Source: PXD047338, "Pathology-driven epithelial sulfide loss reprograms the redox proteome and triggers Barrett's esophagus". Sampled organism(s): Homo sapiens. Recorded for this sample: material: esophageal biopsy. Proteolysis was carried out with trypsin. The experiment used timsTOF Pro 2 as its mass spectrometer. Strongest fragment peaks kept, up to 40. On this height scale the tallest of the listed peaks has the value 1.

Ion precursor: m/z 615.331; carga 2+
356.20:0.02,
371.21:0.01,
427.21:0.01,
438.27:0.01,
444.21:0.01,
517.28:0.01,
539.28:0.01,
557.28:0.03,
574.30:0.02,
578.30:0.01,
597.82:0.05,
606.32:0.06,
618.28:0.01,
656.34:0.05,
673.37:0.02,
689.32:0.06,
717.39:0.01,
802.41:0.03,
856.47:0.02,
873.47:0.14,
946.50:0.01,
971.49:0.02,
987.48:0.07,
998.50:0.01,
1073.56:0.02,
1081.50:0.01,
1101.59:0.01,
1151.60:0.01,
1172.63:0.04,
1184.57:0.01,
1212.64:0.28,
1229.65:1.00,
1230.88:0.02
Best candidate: QLDSIVGERGR
Estimated probability: 90%
Mods: none; Elemental formula: C50H88N18O18; Cleavages seen: 4 of 10; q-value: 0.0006; Neutral mass: 1228.647 Da; Residues whose order the peaks leave open: L2-I5, E8-R11
Fragment ions:
y3-NH3 371.21
y4 517.28
b5-H2O 539.28
y5-NH3 557.28
y5 574.30
precursor-H2O++ 606.32
y6-NH3 656.34
y6 673.37
y8-NH3 856.47
y9-NH3 971.49
y10 1101.59
precursor 1229.65